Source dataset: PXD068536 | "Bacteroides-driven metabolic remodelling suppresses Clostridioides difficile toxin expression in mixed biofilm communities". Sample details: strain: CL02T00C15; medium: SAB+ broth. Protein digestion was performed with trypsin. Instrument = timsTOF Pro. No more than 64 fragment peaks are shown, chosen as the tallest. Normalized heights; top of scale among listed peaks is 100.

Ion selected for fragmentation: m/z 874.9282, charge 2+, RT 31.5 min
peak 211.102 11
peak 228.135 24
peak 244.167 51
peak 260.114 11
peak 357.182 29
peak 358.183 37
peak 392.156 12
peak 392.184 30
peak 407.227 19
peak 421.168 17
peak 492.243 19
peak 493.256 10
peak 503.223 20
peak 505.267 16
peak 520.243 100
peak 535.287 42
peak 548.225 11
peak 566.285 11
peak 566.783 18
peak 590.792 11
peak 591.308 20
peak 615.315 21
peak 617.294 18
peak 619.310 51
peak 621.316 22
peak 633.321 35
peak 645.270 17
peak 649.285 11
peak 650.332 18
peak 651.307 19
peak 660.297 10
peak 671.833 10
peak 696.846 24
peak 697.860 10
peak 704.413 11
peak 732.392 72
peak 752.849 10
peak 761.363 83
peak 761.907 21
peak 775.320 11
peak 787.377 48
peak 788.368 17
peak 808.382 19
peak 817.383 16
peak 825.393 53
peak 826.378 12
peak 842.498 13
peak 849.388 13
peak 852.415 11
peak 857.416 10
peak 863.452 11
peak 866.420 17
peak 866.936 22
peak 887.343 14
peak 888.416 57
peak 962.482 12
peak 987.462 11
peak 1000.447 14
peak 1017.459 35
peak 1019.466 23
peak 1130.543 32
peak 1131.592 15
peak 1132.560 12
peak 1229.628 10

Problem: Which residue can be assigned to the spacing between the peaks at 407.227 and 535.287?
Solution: Difference 128.060, in line with glutamine (Q) (residue mass 128.059).

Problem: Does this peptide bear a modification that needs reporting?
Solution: None to report.

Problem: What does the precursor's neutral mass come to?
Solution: First m/z − 1.00728, then × 2: 1747.842 Da.

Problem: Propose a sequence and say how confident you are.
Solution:
* VQEYVIETHDQYPK: 0.99

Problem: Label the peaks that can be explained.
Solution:
m/z 228.135: b2
m/z 244.167: y2
m/z 357.182: b3
m/z 392.184: int. EYV
m/z 407.227: y3
m/z 492.243: a4
m/z 503.223: b4-NH3
m/z 505.267: int. EYVI
m/z 520.243: b4
m/z 535.287: y4
m/z 615.315: y10++
m/z 619.310: b5
m/z 696.846: y11++
m/z 732.392: b6
m/z 752.849: y12-NH3++
m/z 761.363: y12++
m/z 787.377: y6
m/z 825.393: y13++
m/z 866.420: prec-NH3++
m/z 888.416: y7
m/z 962.482: b8
m/z 1000.447: y8-NH3
m/z 1017.459: y8
m/z 1130.543: y9
m/z 1229.628: y10

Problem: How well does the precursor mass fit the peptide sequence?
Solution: Calculated m/z: 874.9281; error: +0.1 ppm.

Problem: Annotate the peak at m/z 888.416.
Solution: That's y7 at m/z 888.416, in other words the last 7 residues (THDQYPK), charge 1+.

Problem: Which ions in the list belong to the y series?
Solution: y2, y3, y4, y6, y7, y8, y9, y10, y11, y12 and y13.

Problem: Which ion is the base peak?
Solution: Assignment for m/z 520.243: b4, i.e. the first 4 residues (VQEY), charge 1+.